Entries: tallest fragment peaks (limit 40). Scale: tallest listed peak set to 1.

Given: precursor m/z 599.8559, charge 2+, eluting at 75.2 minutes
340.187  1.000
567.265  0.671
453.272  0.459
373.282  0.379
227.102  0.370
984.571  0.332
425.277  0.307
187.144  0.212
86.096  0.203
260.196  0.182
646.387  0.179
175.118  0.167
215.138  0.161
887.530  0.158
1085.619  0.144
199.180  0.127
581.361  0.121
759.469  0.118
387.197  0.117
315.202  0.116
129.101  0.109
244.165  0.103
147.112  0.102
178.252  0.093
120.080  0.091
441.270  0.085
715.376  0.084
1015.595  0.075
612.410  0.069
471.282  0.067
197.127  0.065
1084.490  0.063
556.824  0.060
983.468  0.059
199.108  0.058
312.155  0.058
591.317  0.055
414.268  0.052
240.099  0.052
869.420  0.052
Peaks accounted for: {"y1": 147.112, "y2": 244.165, "y3": 315.202, "y4": 414.268, "y6": 612.410, "y10": 984.571, "y11": 1085.619, "b2": 215.138, "y1-H2O": 129.101, "b2-H2O": 197.127, "b3-H2O": 312.155, "a2": 187.144, "imm. L/I": 86.096}
Matches: {"ITDGSLVVVAPK": "99%"}
PTMs: none
Chemical formula: C54H95N13O17
Error: +0.3 ppm
Backbone bonds with an ion: 7 of 11
Precursor neutral mass: 1197.697 Da
Order not shown by the fragments: D3-L6

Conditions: The sample: organism: Saccharomyces cerevisiae. Protease used: trypsin. These are HCD spectra.